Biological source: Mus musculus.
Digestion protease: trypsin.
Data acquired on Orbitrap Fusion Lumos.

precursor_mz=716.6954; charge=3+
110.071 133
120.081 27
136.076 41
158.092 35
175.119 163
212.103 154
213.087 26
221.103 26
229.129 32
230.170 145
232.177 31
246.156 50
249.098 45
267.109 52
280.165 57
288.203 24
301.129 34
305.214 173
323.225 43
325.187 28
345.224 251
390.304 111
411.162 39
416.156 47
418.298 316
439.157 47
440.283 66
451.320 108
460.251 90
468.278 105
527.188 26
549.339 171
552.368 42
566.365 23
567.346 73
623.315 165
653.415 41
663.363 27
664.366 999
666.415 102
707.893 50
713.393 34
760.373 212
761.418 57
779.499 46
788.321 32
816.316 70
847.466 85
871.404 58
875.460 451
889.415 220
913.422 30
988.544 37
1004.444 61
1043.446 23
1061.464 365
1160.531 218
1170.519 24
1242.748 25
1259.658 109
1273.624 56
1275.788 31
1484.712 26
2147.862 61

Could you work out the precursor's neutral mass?
2147.064 Da, obtained as 3 × (m/z − 1.00728).

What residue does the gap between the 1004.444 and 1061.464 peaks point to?
Difference 57.020, in line with glycine (G) (residue mass 57.021).

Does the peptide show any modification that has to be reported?
Yes, modified as follows: a TMTpro tag on the N-terminus and deamidation on N9.

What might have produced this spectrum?
[+304.2071]-IMDPNIVGN[+0.9840]EHYDVAR (confidence 0.99)

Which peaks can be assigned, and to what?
{"110.071": "imm. H", "136.076": "imm. Y", "158.092": "y1-NH3", "175.119": "y1", "212.103": "internal PN", "213.087": "internal DP", "229.129": "y2-NH3", "246.156": "y2", "249.098": "internal EH-H2O", "267.109": "internal EH", "301.129": "internal HY", "305.214": "intact tag", "325.187": "internal PNI", "345.224": "y3", "390.304": "a1", "416.156": "internal HYD", "418.298": "b1", "439.157": "internal GN[+0.9840]EH", "460.251": "y4", "549.339": "b2", "623.315": "y5", "664.366": "b3", "760.373": "y6", "761.418": "b4", "847.466": "a5", "871.404": "y7-H2O", "875.460": "b5", "889.415": "y7", "988.544": "b6", "1004.444": "y8", "1043.446": "y9-H2O", "1061.464": "y9", "1160.531": "y10", "1259.658": "b9", "1273.624": "y11", "1484.712": "y13"}

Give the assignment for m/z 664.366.
For m/z 664.366, the assignment is b3: the first 3 residues (IMD), charge 1+.

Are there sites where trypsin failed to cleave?
Missed cleavages: none.

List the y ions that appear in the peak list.
y1, y2, y3, y4, y5, y6, y7, y8, y9, y10, y11 and y13.

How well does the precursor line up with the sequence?
The mass error is +0.1 ppm, as the calculated m/z is 716.6953.